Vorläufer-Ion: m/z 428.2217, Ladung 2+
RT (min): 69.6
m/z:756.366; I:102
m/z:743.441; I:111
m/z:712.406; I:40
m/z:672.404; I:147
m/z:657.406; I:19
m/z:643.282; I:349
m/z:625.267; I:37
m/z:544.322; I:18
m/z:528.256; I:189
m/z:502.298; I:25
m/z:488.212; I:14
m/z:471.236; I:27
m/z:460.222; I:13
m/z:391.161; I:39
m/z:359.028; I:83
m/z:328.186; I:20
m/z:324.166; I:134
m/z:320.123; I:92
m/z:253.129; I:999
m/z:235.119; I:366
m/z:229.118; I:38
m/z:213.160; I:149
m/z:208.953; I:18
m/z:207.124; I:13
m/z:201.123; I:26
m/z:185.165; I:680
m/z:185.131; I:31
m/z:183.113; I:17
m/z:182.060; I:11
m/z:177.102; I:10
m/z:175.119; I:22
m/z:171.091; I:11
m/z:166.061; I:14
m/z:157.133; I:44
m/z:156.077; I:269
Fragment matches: 156.077: y1, 253.129: y2, 324.166: y3, 471.236: y4, 528.256: y5, 643.282: y6, 756.366: y7, 213.160: b2, 328.186: b3, 235.119: y2-H2O, 625.267: y6-H2O, 185.165: a2, 201.123: internal LD-CO, 229.118: internal LD, 320.123: internal DGF, 391.161: internal DGFA
Sequence: VLDGFAPH
Conf.: 0.99
Other contenders: nothing close
Molecular formula: C40H58N10O11
Cleavages seen: 7 of 7
Species: Aquifex aeolicus
Observed mass: 854.429 Da

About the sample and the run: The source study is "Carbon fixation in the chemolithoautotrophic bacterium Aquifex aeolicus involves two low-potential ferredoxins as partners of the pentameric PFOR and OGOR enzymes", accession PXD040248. Sample: Aquifex aeolicus. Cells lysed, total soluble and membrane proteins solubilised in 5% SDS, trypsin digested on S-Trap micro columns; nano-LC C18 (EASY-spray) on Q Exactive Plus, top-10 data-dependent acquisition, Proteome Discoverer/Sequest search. Experimental condition: strain: VF5; material: cells; medium: SME mineral medium with thiosulfate under H2/CO2; time: late exponential phase; extract: total protein extract (5% SDS), S-Trap digestion. Proteins were cut into peptides with trypsin. MS2 fragmentation method: HCD.